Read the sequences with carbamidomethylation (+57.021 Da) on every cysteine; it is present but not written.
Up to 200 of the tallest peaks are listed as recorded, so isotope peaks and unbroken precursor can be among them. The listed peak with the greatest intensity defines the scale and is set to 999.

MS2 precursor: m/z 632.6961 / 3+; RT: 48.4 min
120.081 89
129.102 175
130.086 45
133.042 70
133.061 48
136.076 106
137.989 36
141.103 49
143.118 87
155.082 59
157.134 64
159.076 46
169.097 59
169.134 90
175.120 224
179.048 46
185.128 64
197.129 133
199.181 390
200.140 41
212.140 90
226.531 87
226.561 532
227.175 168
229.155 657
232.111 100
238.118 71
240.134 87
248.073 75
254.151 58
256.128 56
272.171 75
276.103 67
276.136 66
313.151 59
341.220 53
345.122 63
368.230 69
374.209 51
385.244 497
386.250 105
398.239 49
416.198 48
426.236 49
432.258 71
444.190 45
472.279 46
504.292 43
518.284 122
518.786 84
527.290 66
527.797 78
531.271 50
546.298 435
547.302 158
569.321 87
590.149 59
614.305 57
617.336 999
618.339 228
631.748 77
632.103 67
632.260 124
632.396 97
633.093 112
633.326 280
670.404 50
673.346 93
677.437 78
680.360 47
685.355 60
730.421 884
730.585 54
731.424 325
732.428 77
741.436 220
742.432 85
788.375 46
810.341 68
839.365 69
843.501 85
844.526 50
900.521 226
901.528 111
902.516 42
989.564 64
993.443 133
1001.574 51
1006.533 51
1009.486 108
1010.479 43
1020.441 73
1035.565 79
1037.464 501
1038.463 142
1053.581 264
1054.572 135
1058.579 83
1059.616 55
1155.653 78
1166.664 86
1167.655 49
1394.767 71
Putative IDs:
* ILM(ox)KPAAPGTGIIANGTVR (prob. 0.99)
PTMs: oxidation on M3
Formula: C83H146N24O24S
Calculated mass: 1895.0663 Da
Precursor mass error: +0.1 ppm
Intensity explained: 55%
Cleavages seen: 14 of 18
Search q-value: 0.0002
From protein: Small ribosomal subunit protein uS5 (rpsE, A0ABX5QRI3)
Protein positions: 98-116
Observed mass: 1895.066 Da
Stretches of unproven order: P5-A6, G16-V18
Fragment ions: 175.120 [y1], 432.258 [y4], 546.298 [y5], 617.336 [y6], 730.421 [y7], 843.501 [y8], 900.521 [y9], 1001.574 [y10], 1058.579 [y11], 1155.653 [y12], 1394.767 [y15], 227.175 [b2], 374.209 [b3], 670.404 [b6], 741.436 [b7], 1053.581 [b11], 527.290 [b11²⁺], 1166.664 [b12], 569.321 [y12-H2O²⁺], 677.437 [b7-CH4SO], 1035.565 [b11-H2O], 518.284 [b11-H2O²⁺], 199.181 [a2], 141.103 [PA-CO internal], 155.082 [PG internal], 157.134 [IA-CO internal], 159.076 [GT internal], 169.097 [PA internal], 185.128 [IA internal], 238.118 [PGT-H2O internal], 240.134 [PAA internal], 256.128 [PGT internal], 276.136 [M(ox)K internal], 313.151 [PGTG internal], 368.230 [KPAA internal], 385.244 [TGII internal], 426.236 [PGTGI internal], 386.250 [TGII internal iso1], 518.786 [b11-H2O²⁺ iso1], 547.302 [y5 iso1], 618.339 [y6 iso1], 731.424 [y7 iso1], 732.428 [y7 iso2], 901.528 [y9 iso1]

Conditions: Material from Fervidobacterium changbaicum was analysed. Recorded for this sample: strain: CBS-1; genome: CP026721. Digestion of the proteins employed trypsin. Analysis was carried out on Orbitrap Exploris 480.